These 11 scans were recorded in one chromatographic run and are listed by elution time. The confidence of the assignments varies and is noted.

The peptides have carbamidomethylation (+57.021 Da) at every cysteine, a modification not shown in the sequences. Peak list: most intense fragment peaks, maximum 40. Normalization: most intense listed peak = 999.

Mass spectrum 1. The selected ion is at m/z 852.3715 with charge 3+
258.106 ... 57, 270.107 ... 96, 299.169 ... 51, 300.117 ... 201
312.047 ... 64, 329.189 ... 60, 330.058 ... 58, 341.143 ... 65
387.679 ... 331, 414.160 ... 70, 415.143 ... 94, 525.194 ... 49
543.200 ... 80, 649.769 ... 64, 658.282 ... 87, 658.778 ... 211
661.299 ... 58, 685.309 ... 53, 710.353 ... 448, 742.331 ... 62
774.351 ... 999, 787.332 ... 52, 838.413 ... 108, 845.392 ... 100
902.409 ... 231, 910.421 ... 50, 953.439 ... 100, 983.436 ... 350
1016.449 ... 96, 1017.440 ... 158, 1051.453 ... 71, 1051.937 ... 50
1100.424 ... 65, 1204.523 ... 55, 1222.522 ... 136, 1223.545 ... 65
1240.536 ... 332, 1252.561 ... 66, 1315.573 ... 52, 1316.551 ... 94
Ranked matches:
1. GDTGP(ox)AGPKGEP(ox)GSP(ox)GENGAP(ox)GQM(ox)GPR (confidence 20%)
2. GDTGPAGP(ox)KGEP(ox)GSP(ox)GENGAP(ox)GQM(ox)GPR (confidence 15%)
Observed mass: 2554.093 Da
Assignments for the first candidate:
258.106 ... 57 (internal P(ox)GS), 270.107 ... 96 (unknown), 299.169 ... 51 (unknown), 300.117 ... 201 (internal GEP(ox))
312.047 ... 64 (unknown), 329.189 ... 60 (y3), 330.058 ... 58 (unknown), 341.143 ... 65 (unknown)
387.679 ... 331 (y7^2), 414.160 ... 70 (internal P(ox)GEN), 415.143 ... 94 (unknown), 525.194 ... 49 (unknown)
543.200 ... 80 (unknown), 649.769 ... 64 (y13-17^2), 658.282 ... 87 (y13^2), 658.778 ... 211 (unknown)
661.299 ... 58 (y6), 685.309 ... 53 (unknown), 710.353 ... 448 (y7-64), 742.331 ... 62 (unknown)
774.351 ... 999 (y7), 787.332 ... 52 (unknown), 838.413 ... 108 (y9-64), 845.392 ... 100 (y8)
902.409 ... 231 (y9), 910.421 ... 50 (unknown), 953.439 ... 100 (unknown), 983.436 ... 350 (b11)
1016.449 ... 96 (y10), 1017.440 ... 158 (unknown), 1051.453 ... 71 (unknown), 1051.937 ... 50 (unknown)
1100.424 ... 65 (unknown), 1204.523 ... 55 (unknown), 1222.522 ... 136 (b14-18), 1223.545 ... 65 (unknown)
1240.536 ... 332 (b14), 1252.561 ... 66 (unknown), 1315.573 ... 52 (y13), 1316.551 ... 94 (unknown)

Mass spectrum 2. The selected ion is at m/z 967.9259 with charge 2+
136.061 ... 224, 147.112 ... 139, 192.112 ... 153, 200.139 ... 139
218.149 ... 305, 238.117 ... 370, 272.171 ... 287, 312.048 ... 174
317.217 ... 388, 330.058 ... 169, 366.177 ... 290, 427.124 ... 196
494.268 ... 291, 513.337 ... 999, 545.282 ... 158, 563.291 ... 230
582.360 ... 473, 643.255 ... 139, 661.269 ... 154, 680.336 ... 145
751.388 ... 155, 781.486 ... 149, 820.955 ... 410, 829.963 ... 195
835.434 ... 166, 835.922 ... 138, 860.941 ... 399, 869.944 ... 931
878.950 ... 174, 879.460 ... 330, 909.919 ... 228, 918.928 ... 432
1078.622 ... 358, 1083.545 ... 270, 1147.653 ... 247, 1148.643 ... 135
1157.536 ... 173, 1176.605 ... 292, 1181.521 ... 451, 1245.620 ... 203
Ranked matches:
1. S(ph)PAGAKS(ph)PAEAKS(ph)PVVAK (confidence 98%)
Formula: C74H130N21O33P3
Theoretical neutral mass: 1933.8353 Da
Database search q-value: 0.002
Species: Rattus norvegicus
Observed mass: 1933.837 Da
Assignments:
136.061 ... 224 (unknown), 147.112 ... 139 (y1), 192.112 ... 153 (unknown), 200.139 ... 139 (y2-18)
218.149 ... 305 (y2), 238.117 ... 370 (b3-98), 272.171 ... 287 (unknown), 312.048 ... 174 (unknown)
317.217 ... 388 (y3), 330.058 ... 169 (unknown), 366.177 ... 290 (b5-98), 427.124 ... 196 (unknown)
494.268 ... 291 (b6-98), 513.337 ... 999 (y5), 545.282 ... 158 (unknown), 563.291 ... 230 (unknown)
582.360 ... 473 (y6-98), 643.255 ... 139 (unknown), 661.269 ... 154 (b7-98), 680.336 ... 145 (y6)
751.388 ... 155 (y15-98^2), 781.486 ... 149 (y8-98), 820.955 ... 410 (unknown), 829.963 ... 195 (unknown)
835.434 ... 166 (y17-98^2), 835.922 ... 138 (unknown), 860.941 ... 399 (unknown), 869.944 ... 931 (unknown)
878.950 ... 174 (unknown), 879.460 ... 330 (y8), 909.919 ... 228 (unknown), 918.928 ... 432 (p-98^2)
1078.622 ... 358 (y11-98), 1083.545 ... 270 (unknown), 1147.653 ... 247 (unknown), 1148.643 ... 135 (unknown)
1157.536 ... 173 (b12-98), 1176.605 ... 292 (y11), 1181.521 ... 451 (unknown), 1245.620 ... 203 (y12-98)

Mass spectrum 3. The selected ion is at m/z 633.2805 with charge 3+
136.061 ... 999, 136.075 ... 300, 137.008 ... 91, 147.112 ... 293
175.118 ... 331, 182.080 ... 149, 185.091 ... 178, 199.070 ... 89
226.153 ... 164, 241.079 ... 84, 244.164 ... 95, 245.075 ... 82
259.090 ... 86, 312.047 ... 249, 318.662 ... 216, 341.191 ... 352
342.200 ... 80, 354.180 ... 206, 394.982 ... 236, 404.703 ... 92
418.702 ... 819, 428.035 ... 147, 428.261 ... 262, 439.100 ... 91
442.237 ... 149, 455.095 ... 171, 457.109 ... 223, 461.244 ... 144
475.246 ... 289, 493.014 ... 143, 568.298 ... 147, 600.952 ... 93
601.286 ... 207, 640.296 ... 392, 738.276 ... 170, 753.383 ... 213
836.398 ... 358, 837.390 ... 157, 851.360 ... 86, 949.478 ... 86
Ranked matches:
1. ARVDHGAEIIT(ph)Q(deam)S(ph)PSR (confidence 35%)
2. ARVDHGAEIITQS(ph)PS(ph)R as its M+1 isotope (confidence 30%)
Observed mass: 1896.820 Da
Assignments for the first candidate:
136.061 ... 999 (unknown), 136.075 ... 300 (unknown), 137.008 ... 91 (unknown), 147.112 ... 293 (unknown)
175.118 ... 331 (y1), 182.080 ... 149 (unknown), 185.091 ... 178 (unknown), 199.070 ... 89 (unknown)
226.153 ... 164 (unknown), 241.079 ... 84 (unknown), 244.164 ... 95 (unknown), 245.075 ... 82 (unknown)
259.090 ... 86 (unknown), 312.047 ... 249 (unknown), 318.662 ... 216 (b6^2), 341.191 ... 352 (y3-18)
342.200 ... 80 (unknown), 354.180 ... 206 (b7^2), 394.982 ... 236 (unknown), 404.703 ... 92 (unknown)
418.702 ... 819 (b8^2), 428.035 ... 147 (unknown), 428.261 ... 262 (unknown), 439.100 ... 91 (unknown)
442.237 ... 149 (b4), 455.095 ... 171 (unknown), 457.109 ... 223 (unknown), 461.244 ... 144 (unknown)
475.246 ... 289 (b9^2), 493.014 ... 143 (unknown), 568.298 ... 147 (unknown), 600.952 ... 93 (unknown)
601.286 ... 207 (unknown), 640.296 ... 392 (unknown), 738.276 ... 170 (y6-98), 753.383 ... 213 (unknown)
836.398 ... 358 (b8), 837.390 ... 157 (unknown), 851.360 ... 86 (y7-98), 949.478 ... 86 (b9)

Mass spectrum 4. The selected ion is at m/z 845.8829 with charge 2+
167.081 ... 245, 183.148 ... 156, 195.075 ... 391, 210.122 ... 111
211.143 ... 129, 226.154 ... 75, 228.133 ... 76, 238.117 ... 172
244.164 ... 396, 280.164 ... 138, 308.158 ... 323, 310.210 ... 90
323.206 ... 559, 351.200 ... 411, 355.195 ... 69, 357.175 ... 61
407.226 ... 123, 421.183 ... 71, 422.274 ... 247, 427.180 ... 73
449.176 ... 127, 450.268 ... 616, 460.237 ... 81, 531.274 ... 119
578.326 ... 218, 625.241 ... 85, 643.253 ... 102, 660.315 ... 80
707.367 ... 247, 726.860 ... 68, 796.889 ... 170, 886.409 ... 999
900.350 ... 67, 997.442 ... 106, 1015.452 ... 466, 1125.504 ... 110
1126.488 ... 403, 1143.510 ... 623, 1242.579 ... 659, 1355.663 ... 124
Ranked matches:
1. AS(ph)PIVQEPEEASEPK (confidence 99%)
Formula: C69H112N17O30P
Theoretical neutral mass: 1689.7499 Da
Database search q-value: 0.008
Observed mass: 1689.751 Da
Assignments:
167.081 ... 245 (unknown), 183.148 ... 156 (internal PI-28), 195.075 ... 391 (unknown), 210.122 ... 111 (unknown)
211.143 ... 129 (internal PI), 226.154 ... 75 (y2-18), 228.133 ... 76 (internal VQ), 238.117 ... 172 (b3-98)
244.164 ... 396 (y2), 280.164 ... 138 (unknown), 308.158 ... 323 (unknown), 310.210 ... 90 (internal PIV)
323.206 ... 559 (unknown), 351.200 ... 411 (b4-98), 355.195 ... 69 (y3-18), 357.175 ... 61 (internal VQE)
407.226 ... 123 (unknown), 421.183 ... 71 (a4), 422.274 ... 247 (unknown), 427.180 ... 73 (internal PEEA)
449.176 ... 127 (b4), 450.268 ... 616 (b5-98), 460.237 ... 81 (y4), 531.274 ... 119 (y5)
578.326 ... 218 (b6-98), 625.241 ... 85 (unknown), 643.253 ... 102 (internal PEEASE), 660.315 ... 80 (y6)
707.367 ... 247 (b7-98), 726.860 ... 68 (y13^2), 796.889 ... 170 (p-98^2), 886.409 ... 999 (y8)
900.350 ... 67 (unknown), 997.442 ... 106 (y9-18), 1015.452 ... 466 (y9), 1125.504 ... 110 (y10-18)
1126.488 ... 403 (y10-17), 1143.510 ... 623 (y10), 1242.579 ... 659 (y11), 1355.663 ... 124 (y12)

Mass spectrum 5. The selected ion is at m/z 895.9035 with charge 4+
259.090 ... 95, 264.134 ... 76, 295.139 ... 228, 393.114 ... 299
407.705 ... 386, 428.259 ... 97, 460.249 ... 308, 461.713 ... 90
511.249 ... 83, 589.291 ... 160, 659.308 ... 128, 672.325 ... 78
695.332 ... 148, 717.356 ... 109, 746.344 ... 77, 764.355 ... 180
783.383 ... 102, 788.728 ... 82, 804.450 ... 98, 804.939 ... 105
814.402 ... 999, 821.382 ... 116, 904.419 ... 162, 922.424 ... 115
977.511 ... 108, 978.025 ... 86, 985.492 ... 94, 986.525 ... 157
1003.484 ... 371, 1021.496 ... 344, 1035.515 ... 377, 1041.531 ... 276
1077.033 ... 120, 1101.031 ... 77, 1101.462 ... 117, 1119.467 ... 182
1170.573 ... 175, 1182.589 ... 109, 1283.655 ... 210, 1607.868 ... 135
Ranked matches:
1. EKS(ph)PPDQSAVPNT(ph)PPST(ph)PVKLEGGLPQEPTSR (confidence 50%)
2. EKS(ph)PPDQSAVPNT(ph)PPS(ph)TPVKLEGGLPQEPTSR (confidence 25%)
3. EKSPPDQS(ph)AVPNT(ph)PPST(ph)PVKLEGGLPQEPTSR (confidence 10%)
Species: Rattus norvegicus
Observed mass: 3579.585 Da
Assignments for the first candidate:
259.090 ... 95 (unknown), 264.134 ... 76 (unknown), 295.139 ... 228 (unknown), 393.114 ... 299 (internal PNT(ph))
407.705 ... 386 (y7^2), 428.259 ... 97 (unknown), 460.249 ... 308 (y4), 461.713 ... 90 (b9-98^2)
511.249 ... 83 (b10-98^2), 589.291 ... 160 (y5), 659.308 ... 128 (unknown), 672.325 ... 78 (unknown)
695.332 ... 148 (unknown), 717.356 ... 109 (y6), 746.344 ... 77 (unknown), 764.355 ... 180 (b7-98)
783.383 ... 102 (unknown), 788.728 ... 82 (unknown), 804.450 ... 98 (unknown), 804.939 ... 105 (unknown)
814.402 ... 999 (y7), 821.382 ... 116 (y22^3), 904.419 ... 162 (unknown), 922.424 ... 115 (b9-98)
977.511 ... 108 (unknown), 978.025 ... 86 (unknown), 985.492 ... 94 (unknown), 986.525 ... 157 (y19-98^2)
1003.484 ... 371 (unknown), 1021.496 ... 344 (b10-98), 1035.515 ... 377 (y19^2), 1041.531 ... 276 (y10)
1077.033 ... 120 (y20-98^2), 1101.031 ... 77 (unknown), 1101.462 ... 117 (b10-18), 1119.467 ... 182 (b10)
1170.573 ... 175 (y11), 1182.589 ... 109 (y22-98^2), 1283.655 ... 210 (y12), 1607.868 ... 135 (y15)

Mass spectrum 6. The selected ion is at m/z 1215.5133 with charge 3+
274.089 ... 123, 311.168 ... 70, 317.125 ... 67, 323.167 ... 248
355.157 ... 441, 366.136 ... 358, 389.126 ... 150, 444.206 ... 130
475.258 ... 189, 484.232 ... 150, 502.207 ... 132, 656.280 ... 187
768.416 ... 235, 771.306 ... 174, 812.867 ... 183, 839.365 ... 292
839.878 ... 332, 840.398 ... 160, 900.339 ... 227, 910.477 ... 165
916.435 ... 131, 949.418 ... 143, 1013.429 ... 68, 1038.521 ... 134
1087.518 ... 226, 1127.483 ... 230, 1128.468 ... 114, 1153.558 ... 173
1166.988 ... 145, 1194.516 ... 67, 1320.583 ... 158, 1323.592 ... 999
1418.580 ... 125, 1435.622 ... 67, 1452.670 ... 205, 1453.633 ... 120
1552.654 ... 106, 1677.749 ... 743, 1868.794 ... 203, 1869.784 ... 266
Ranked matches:
1. YVSS(ph)DGTEKEEITMQGMPQEPVNIEDGDSYSK as its M+1 isotope (confidence 35%)
2. YVS(ph)SDGTEKEEITMQGMPQEPVNIEDGDSYSK as its M+1 isotope (confidence 35%)
3. YVSSDGT(ph)EKEEITMQGMPQEPVNIEDGDSYSK as its M+1 isotope (confidence 15%)
Observed mass: 3643.518 Da (M+1 peak)
Assignments for the first candidate:
274.089 ... 123 (unknown), 311.168 ... 70 (internal PVN), 317.125 ... 67 (internal MQG), 323.167 ... 248 (unknown)
355.157 ... 441 (internal PQE), 366.136 ... 358 (unknown), 389.126 ... 150 (unknown), 444.206 ... 130 (unknown)
475.258 ... 189 (unknown), 484.232 ... 150 (y4), 502.207 ... 132 (unknown), 656.280 ... 187 (y6)
768.416 ... 235 (unknown), 771.306 ... 174 (y7), 812.867 ... 183 (unknown), 839.365 ... 292 (y15^2)
839.878 ... 332 (unknown), 840.398 ... 160 (unknown), 900.339 ... 227 (y8), 910.477 ... 165 (unknown)
916.435 ... 131 (unknown), 949.418 ... 143 (b9-98), 1013.429 ... 68 (y9), 1038.521 ... 134 (unknown)
1087.518 ... 226 (unknown), 1127.483 ... 230 (y10), 1128.468 ... 114 (unknown), 1153.558 ... 173 (unknown)
1166.988 ... 145 (unknown), 1194.516 ... 67 (unknown), 1320.583 ... 158 (b12-98), 1323.592 ... 999 (y12)
1418.580 ... 125 (b12), 1435.622 ... 67 (y13-17), 1452.670 ... 205 (unknown), 1453.633 ... 120 (unknown)
1552.654 ... 106 (b14-98), 1677.749 ... 743 (y15), 1868.794 ... 203 (b17-98), 1869.784 ... 266 (b17-98 isotope)

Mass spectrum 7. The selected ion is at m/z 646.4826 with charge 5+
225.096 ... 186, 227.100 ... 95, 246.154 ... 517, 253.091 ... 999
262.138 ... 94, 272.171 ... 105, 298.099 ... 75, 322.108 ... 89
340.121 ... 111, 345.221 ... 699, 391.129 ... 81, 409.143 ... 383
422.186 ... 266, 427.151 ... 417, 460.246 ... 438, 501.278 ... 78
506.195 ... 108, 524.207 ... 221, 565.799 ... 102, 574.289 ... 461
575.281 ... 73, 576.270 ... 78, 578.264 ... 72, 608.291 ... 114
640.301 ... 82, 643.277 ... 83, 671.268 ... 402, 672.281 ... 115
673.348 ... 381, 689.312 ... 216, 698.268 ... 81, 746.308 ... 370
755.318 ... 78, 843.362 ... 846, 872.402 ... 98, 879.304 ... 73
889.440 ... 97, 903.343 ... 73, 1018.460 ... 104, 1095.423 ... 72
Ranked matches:
1. DHSSPFYS(ph)PSHNGLLTDHHESLDNDVAR as its M+1 isotope (confidence 80%)
2. DHSSPFYSPS(ph)HNGLLTDHHESLDNDVAR as its M+1 isotope (confidence 5%)
Observed mass: 3227.377 Da (M+1 peak)
Assignments for the first candidate:
225.096 ... 186 (a2), 227.100 ... 95 (unknown), 246.154 ... 517 (y2), 253.091 ... 999 (b2)
262.138 ... 94 (unknown), 272.171 ... 105 (unknown), 298.099 ... 75 (unknown), 322.108 ... 89 (b3-18)
340.121 ... 111 (b3), 345.221 ... 699 (y3), 391.129 ... 81 (unknown), 409.143 ... 383 (b4-18)
422.186 ... 266 (unknown), 427.151 ... 417 (b4), 460.246 ... 438 (y4), 501.278 ... 78 (unknown)
506.195 ... 108 (b5-18), 524.207 ... 221 (b5), 565.799 ... 102 (unknown), 574.289 ... 461 (y5)
575.281 ... 73 (unknown), 576.270 ... 78 (unknown), 578.264 ... 72 (y10^2), 608.291 ... 114 (unknown)
640.301 ... 82 (unknown), 643.277 ... 83 (a6), 671.268 ... 402 (b6), 672.281 ... 115 (y6-17)
673.348 ... 381 (unknown), 689.312 ... 216 (y6), 698.268 ... 81 (unknown), 746.308 ... 370 (y13-17^2)
755.318 ... 78 (unknown), 843.362 ... 846 (unknown), 872.402 ... 98 (y8-17), 879.304 ... 73 (unknown)
889.440 ... 97 (y8), 903.343 ... 73 (b8-98), 1018.460 ... 104 (y9), 1095.423 ... 72 (unknown)

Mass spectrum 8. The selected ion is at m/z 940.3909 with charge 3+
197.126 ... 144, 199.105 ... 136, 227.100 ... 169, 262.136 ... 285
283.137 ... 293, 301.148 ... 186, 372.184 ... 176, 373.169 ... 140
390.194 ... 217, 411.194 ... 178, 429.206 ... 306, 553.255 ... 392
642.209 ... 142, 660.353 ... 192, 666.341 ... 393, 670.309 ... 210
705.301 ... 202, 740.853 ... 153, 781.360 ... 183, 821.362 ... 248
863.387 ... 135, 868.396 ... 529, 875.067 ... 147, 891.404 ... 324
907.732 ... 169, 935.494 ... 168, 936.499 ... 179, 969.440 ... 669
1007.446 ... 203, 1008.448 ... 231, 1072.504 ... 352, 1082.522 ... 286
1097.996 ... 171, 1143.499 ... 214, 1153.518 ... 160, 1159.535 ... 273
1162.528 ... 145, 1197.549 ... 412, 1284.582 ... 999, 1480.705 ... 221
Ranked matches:
1. N(deam)GKQGFS(ph)DKES(ph)PVSDLTSDLYQDK (confidence 90%)
Formula: C113H177N29O51P2
Theoretical neutral mass: 2818.1623 Da
Species: Rattus norvegicus
Observed mass: 2818.151 Da
Assignments:
197.126 ... 144 (internal PV), 199.105 ... 136 (unknown), 227.100 ... 169 (unknown), 262.136 ... 285 (y2)
283.137 ... 293 (b3-18), 301.148 ... 186 (b3), 372.184 ... 176 (y3-18), 373.169 ... 140 (y3-17)
390.194 ... 217 (y3), 411.194 ... 178 (b4-18), 429.206 ... 306 (b4), 553.255 ... 392 (y4)
642.209 ... 142 (unknown), 660.353 ... 192 (unknown), 666.341 ... 393 (y5), 670.309 ... 210 (unknown)
705.301 ... 202 (unknown), 740.853 ... 153 (y13^2), 781.360 ... 183 (y6), 821.362 ... 248 (unknown)
863.387 ... 135 (unknown), 868.396 ... 529 (y7), 875.067 ... 147 (unknown), 891.404 ... 324 (unknown)
907.732 ... 169 (p-98^3), 935.494 ... 168 (unknown), 936.499 ... 179 (unknown), 969.440 ... 669 (y8)
1007.446 ... 203 (unknown), 1008.448 ... 231 (unknown), 1072.504 ... 352 (unknown), 1082.522 ... 286 (y9)
1097.996 ... 171 (unknown), 1143.499 ... 214 (unknown), 1153.518 ... 160 (unknown), 1159.535 ... 273 (unknown)
1162.528 ... 145 (unknown), 1197.549 ... 412 (y10), 1284.582 ... 999 (y11), 1480.705 ... 221 (y13)

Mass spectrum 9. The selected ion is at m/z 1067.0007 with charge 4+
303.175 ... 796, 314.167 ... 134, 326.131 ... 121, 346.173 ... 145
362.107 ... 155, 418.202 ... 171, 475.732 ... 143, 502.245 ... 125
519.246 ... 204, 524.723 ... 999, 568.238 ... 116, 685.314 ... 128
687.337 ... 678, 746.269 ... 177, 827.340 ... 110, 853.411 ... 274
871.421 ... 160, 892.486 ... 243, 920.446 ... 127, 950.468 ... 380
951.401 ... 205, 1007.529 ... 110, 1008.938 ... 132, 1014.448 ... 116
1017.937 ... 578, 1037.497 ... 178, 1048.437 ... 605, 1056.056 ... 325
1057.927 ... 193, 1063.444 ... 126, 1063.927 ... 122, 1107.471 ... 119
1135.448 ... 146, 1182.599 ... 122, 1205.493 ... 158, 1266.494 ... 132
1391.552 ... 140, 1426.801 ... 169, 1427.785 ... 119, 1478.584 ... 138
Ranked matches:
1. LEAPPPPNLGSGLGTKPLPPYPTEPSS(ph)PEQSPPS(ph)PATDQR as its M+1 isotope (confidence 25%)
2. LEAPPPPNLGS(ph)GLGTKPLPPYPTEPSSPEQSPPS(ph)PATDQR as its M+1 isotope (confidence 15%)
3. LEAPPPPNLGSGLGTKPLPPYPTEPS(ph)SPEQSPPS(ph)PATDQR as its M+1 isotope (confidence 5%)
4. LEAPPPPNLGSGLGT(ph)KPLPPYPTEPSSPEQSPPS(ph)PATDQR as its M+1 isotope (confidence 5%)
Observed mass: 4263.974 Da (M+1 peak)
Assignments for the first candidate:
303.175 ... 796 (y2), 314.167 ... 134 (b3), 326.131 ... 121 (unknown), 346.173 ... 145 (unknown)
362.107 ... 155 (internal PPS(ph)), 418.202 ... 171 (y3), 475.732 ... 143 (y9-98^2), 502.245 ... 125 (unknown)
519.246 ... 204 (y4), 524.723 ... 999 (y9^2), 568.238 ... 116 (y10^2), 685.314 ... 128 (internal PPYPTE)
687.337 ... 678 (y6), 746.269 ... 177 (unknown), 827.340 ... 110 (unknown), 853.411 ... 274 (y8-98)
871.421 ... 160 (unknown), 892.486 ... 243 (unknown), 920.446 ... 127 (unknown), 950.468 ... 380 (y9-98)
951.401 ... 205 (unknown), 1007.529 ... 110 (unknown), 1008.938 ... 132 (unknown), 1014.448 ... 116 (unknown)
1017.937 ... 578 (unknown), 1037.497 ... 178 (y10-98), 1048.437 ... 605 (y9), 1056.056 ... 325 (unknown)
1057.927 ... 193 (unknown), 1063.444 ... 126 (unknown), 1063.927 ... 122 (unknown), 1107.471 ... 119 (unknown)
1135.448 ... 146 (unknown), 1182.599 ... 122 (unknown), 1205.493 ... 158 (unknown), 1266.494 ... 132 (unknown)
1391.552 ... 140 (unknown), 1426.801 ... 169 (unknown), 1427.785 ... 119 (unknown), 1478.584 ... 138 (unknown)

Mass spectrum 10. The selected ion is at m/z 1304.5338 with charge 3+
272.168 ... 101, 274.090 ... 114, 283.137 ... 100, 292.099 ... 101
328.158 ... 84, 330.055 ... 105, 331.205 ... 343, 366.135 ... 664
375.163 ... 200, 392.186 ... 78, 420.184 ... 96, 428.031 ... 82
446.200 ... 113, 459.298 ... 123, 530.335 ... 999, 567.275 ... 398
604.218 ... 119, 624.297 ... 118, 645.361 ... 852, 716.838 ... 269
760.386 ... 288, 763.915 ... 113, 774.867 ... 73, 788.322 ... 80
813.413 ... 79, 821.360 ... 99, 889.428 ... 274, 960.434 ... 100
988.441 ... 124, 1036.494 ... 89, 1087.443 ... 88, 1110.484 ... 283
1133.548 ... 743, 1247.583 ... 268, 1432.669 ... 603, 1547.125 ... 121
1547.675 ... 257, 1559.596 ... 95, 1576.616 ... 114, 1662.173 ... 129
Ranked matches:
1. GQAYAT(ph)EWSDDESGNPFGGNEAN(deam)GGANPFEDDAKGVR as its M+1 isotope (confidence 90%)
Formula: C161H229N46O67P
Theoretical neutral mass: 3909.5664 Da
Species: Rattus norvegicus
Observed mass: 3910.580 Da (M+1 peak)
Assignments:
272.168 ... 101 (unknown), 274.090 ... 114 (unknown), 283.137 ... 100 (internal ANP), 292.099 ... 101 (unknown)
328.158 ... 84 (unknown), 330.055 ... 105 (unknown), 331.205 ... 343 (y3), 366.135 ... 664 (unknown)
375.163 ... 200 (unknown), 392.186 ... 78 (a4), 420.184 ... 96 (b4), 428.031 ... 82 (unknown)
446.200 ... 113 (unknown), 459.298 ... 123 (y4), 530.335 ... 999 (y5), 567.275 ... 398 (y10^2)
604.218 ... 119 (internal PFEDD), 624.297 ... 118 (y11^2), 645.361 ... 852 (y6), 716.838 ... 269 (y14^2)
760.386 ... 288 (y7), 763.915 ... 113 (unknown), 774.867 ... 73 (unknown), 788.322 ... 80 (unknown)
813.413 ... 79 (unknown), 821.360 ... 99 (unknown), 889.428 ... 274 (y8), 960.434 ... 100 (unknown)
988.441 ... 124 (unknown), 1036.494 ... 89 (y9), 1087.443 ... 88 (unknown), 1110.484 ... 283 (y22^2)
1133.548 ... 743 (y10), 1247.583 ... 268 (y11), 1432.669 ... 603 (y14), 1547.125 ... 121 (y30-17^2)
1547.675 ... 257 (y15), 1559.596 ... 95 (unknown), 1576.616 ... 114 (unknown), 1662.173 ... 129 (unknown)

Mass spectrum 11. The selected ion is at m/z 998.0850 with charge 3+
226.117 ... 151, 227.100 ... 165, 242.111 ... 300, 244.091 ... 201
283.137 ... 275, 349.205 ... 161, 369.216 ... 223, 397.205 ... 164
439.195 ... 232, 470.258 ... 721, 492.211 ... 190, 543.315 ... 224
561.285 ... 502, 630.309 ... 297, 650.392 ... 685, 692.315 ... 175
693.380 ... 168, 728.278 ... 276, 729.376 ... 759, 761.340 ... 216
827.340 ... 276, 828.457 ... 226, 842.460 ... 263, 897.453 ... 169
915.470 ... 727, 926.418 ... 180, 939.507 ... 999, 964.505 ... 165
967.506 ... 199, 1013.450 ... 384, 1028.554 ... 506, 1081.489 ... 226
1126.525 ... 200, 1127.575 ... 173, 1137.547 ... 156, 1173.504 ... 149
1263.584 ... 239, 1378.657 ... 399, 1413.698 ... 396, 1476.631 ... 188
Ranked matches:
1. FTDQSLS(ph)PEDAESLS(ph)VLSVVS(ph)PDTTK (confidence 40%)
2. FTDQSLS(ph)PEDAES(ph)LSVLSVVS(ph)PDTTK (confidence 35%)
3. FTDQSLSPEDAES(ph)LS(ph)VLSVVS(ph)PDTTK (confidence 5%)
Observed mass: 2991.233 Da
Assignments for the first candidate:
226.117 ... 151 (unknown), 227.100 ... 165 (internal PE), 242.111 ... 300 (unknown), 244.091 ... 201 (internal DQ)
283.137 ... 275 (unknown), 349.205 ... 161 (y3), 369.216 ... 223 (unknown), 397.205 ... 164 (unknown)
439.195 ... 232 (unknown), 470.258 ... 721 (unknown), 492.211 ... 190 (b4), 543.315 ... 224 (unknown)
561.285 ... 502 (y5), 630.309 ... 297 (y6-98), 650.392 ... 685 (unknown), 692.315 ... 175 (b6)
693.380 ... 168 (unknown), 728.278 ... 276 (y6), 729.376 ... 759 (y7-98), 761.340 ... 216 (b7-98)
827.340 ... 276 (y7), 828.457 ... 226 (y8-98), 842.460 ... 263 (unknown), 897.453 ... 169 (unknown)
915.470 ... 727 (y9-98), 926.418 ... 180 (y8), 939.507 ... 999 (unknown), 964.505 ... 165 (unknown)
967.506 ... 199 (unknown), 1013.450 ... 384 (y9), 1028.554 ... 506 (y10-98), 1081.489 ... 226 (unknown)
1126.525 ... 200 (y10), 1127.575 ... 173 (unknown), 1137.547 ... 156 (unknown), 1173.504 ... 149 (b11-98)
1263.584 ... 239 (unknown), 1378.657 ... 399 (unknown), 1413.698 ... 396 (unknown), 1476.631 ... 188 (unknown)

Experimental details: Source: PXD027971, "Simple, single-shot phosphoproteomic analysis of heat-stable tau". The study covers Macaca mulatta and Rattus norvegicus. Cleavage enzyme: trypsin. The mass spectrometer was Q Exactive.